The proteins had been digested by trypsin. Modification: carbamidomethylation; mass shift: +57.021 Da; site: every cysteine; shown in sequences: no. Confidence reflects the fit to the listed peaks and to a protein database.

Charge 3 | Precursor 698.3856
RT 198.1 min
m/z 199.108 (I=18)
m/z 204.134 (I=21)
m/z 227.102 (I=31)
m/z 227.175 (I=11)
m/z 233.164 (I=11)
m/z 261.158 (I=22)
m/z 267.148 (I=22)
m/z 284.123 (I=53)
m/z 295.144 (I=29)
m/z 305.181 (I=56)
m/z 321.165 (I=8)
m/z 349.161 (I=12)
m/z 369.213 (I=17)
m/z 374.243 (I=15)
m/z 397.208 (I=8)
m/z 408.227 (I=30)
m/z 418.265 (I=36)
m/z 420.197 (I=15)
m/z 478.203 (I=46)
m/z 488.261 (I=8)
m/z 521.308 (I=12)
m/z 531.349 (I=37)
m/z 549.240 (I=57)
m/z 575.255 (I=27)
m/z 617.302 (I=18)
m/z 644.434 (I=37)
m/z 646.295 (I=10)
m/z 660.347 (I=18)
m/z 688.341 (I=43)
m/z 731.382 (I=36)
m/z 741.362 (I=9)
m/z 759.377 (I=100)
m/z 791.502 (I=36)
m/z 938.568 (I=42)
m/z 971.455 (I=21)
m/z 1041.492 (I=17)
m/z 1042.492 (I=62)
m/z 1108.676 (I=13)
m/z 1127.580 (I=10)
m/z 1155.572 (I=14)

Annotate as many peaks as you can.
mz,ion
204.13,y2
305.18,y3
418.27,y4
531.35,y5
644.43,y6
791.50,y7
938.57,y8
1108.68,y10
420.20,b5
549.24,b6
646.30,b7
759.38,b8
1042.49,b11
1155.57,b12
741.36,b8-18
731.38,a8
1127.58,a12
199.11,int. EP-28
227.10,int. EP
227.18,int. LL
233.16,int. IF-28
261.16,int. IF
267.15,int. FF-28
284.12,int. PEG
295.14,int. FF
349.16,int. PGGH
374.24,int. FLL
397.21,int. LPEG
408.23,int. IFF
478.20,int. PGGHE
521.31,int. IFFL
575.26,int. PGGHEP

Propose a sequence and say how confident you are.
APGGHEPLPEGIFFLLLTGK
Match probability: 99%
Other possibilities: none close

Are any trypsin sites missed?
No.